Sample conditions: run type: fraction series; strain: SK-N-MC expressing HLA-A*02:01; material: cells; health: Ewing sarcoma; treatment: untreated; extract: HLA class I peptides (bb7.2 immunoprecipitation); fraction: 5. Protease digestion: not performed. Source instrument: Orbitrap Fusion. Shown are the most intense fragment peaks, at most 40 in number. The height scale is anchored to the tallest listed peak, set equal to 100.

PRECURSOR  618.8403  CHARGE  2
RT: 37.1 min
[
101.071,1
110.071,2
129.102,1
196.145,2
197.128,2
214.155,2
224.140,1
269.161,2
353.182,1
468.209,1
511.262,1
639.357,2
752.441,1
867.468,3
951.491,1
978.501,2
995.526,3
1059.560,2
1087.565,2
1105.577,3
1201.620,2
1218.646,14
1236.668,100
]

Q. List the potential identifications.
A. QLQDLKNQHL
ID confidence: 0.99

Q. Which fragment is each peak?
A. 101.071 a(1); 110.071 imm H; 214.155 a(2); 224.140 b(2)-18; 269.161 y(2); 353.182 b(3)-17; 468.209 b(4)-17; 511.262 y(4); 639.357 y(5); 752.441 y(6); 867.468 y(7); 951.491 b(8)-17; 978.501 y(8)-17; 995.526 y(8); 1087.565 b(9)-18; 1105.577 b(9); 1236.668 parent

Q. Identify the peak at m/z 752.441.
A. The m/z 752.441 peak is y(6), meaning the last 6 residues (LKNQHL), charge 1+.

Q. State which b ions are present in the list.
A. b9.